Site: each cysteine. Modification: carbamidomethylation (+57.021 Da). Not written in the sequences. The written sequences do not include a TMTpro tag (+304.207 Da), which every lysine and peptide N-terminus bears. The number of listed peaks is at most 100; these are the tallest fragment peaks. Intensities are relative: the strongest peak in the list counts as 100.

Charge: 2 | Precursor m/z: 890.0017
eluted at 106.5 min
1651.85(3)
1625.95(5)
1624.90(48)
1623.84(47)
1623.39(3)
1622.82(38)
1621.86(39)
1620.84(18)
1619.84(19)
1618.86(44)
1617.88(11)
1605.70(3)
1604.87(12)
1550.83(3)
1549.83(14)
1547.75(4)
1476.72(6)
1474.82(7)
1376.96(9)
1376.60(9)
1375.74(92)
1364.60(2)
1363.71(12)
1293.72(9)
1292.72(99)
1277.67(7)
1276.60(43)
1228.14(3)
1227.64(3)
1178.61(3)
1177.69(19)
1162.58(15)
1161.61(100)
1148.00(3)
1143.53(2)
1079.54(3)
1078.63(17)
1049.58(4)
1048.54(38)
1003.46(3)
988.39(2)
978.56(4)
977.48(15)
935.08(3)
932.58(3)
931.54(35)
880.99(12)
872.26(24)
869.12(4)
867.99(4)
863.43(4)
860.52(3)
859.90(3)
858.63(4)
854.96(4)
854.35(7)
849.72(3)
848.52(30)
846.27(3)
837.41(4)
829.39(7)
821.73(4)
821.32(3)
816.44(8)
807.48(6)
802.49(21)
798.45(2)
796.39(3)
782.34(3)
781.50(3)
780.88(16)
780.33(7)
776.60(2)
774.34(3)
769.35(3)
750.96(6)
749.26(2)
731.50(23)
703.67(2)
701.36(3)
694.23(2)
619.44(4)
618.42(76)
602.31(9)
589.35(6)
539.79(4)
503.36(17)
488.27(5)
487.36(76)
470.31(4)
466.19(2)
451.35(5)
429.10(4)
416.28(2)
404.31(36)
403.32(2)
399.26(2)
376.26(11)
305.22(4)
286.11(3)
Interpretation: VVDIAEFVDALQR [0.99]
Modified residues: only the fixed ones
Theoretical neutral mass: 1777.9899 Da
Matched intensity: 64%
Backbone bonds with an ion: 12 of 12
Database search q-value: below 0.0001
Taxon: Streptomyces formicae
Neutral mass: 1777.989 Da
Fragment annotation:
286.11 → y2-NH3
376.26 → a1
399.26 → y3-NH3
404.31 → b1
416.28 → y3
470.31 → y4-NH3
487.36 → y4
488.27 → y4 isotope
503.36 → b2
602.31 → y5
618.42 → b3
619.44 → b3 isotope
701.36 → y6
731.50 → b4
802.49 → b5
848.52 → y7
849.72 → y7 isotope
880.99 → prec-H2O^2
931.54 → b6
932.58 → b6 isotope
977.48 → y8
978.56 → y8 isotope
1048.54 → y9
1049.58 → y9 isotope
1078.63 → b7
1079.54 → b7 isotope
1143.53 → y10-H2O
1161.61 → y10
1162.58 → y10 isotope
1177.69 → b8
1178.61 → b8 isotope
1276.60 → y11
1277.67 → y11 isotope
1292.72 → b9
1293.72 → b9 isotope
1363.71 → b10
1364.60 → b10 isotope
1375.74 → y12
1376.60 → y12 isotope
1476.72 → b11
1604.87 → b12
1605.70 → b12 isotope

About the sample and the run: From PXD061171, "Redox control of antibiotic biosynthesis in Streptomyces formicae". Sample organism: Streptomyces formicae. Sample details: material: whole-cell biomass; medium: SFM agar; time: 5 days growth. Digestion: trypsin. Precursors were fragmented using CID; instrument: Orbitrap Eclipse. Fragment m/z values are accurate only to about 0.5.